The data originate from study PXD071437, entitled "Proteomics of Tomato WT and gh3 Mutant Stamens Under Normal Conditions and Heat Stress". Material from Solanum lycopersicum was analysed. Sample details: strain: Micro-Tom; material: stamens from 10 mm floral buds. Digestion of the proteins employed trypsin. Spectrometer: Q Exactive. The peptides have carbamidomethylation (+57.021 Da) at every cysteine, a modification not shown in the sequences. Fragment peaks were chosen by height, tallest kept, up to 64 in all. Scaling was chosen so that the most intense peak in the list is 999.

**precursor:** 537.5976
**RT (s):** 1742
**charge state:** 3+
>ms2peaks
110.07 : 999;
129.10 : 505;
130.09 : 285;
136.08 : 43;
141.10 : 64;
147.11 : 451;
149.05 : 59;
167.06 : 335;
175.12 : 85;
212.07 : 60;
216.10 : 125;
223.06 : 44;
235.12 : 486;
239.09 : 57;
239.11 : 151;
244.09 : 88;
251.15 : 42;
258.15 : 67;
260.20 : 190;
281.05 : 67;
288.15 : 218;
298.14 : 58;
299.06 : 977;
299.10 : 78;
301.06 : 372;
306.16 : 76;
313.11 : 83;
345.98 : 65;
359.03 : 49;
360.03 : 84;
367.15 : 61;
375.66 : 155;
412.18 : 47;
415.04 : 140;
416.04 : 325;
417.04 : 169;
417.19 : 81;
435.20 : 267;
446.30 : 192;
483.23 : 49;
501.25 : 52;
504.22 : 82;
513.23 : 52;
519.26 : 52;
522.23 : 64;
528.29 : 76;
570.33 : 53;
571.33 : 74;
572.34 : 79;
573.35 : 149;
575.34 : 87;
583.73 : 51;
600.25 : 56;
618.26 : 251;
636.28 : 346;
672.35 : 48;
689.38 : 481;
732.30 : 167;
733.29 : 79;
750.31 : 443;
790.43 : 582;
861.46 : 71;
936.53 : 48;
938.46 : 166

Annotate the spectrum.
147.11 y1+; 260.20 y2+; 446.30 y4+; 575.34 y5+; 689.38 y6+; 790.43 y7+; 861.46 y8+; 235.12 b2+; 306.16 b3+; 435.20 b4+; 522.23 b5+; 636.28 b6+; 750.31 b7+; 375.66 b7++; 129.10 y1-H2O+; 130.09 y1-NH3+; 288.15 b3-H2O+; 417.19 b4-H2O+; 504.22 b5-H2O+; 618.26 b6-H2O+; 732.30 b7-H2O+; 733.29 b7-NH3+; 367.15 b7-NH3++; 216.10 int TN; 244.09 int NE; 298.14 int PAE; 110.07 immonium H

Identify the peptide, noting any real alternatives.
  HPAESNNATNESVLK | confident

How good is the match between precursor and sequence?
A theoretical m/z of 537.5971 puts the error at +0.8 ppm.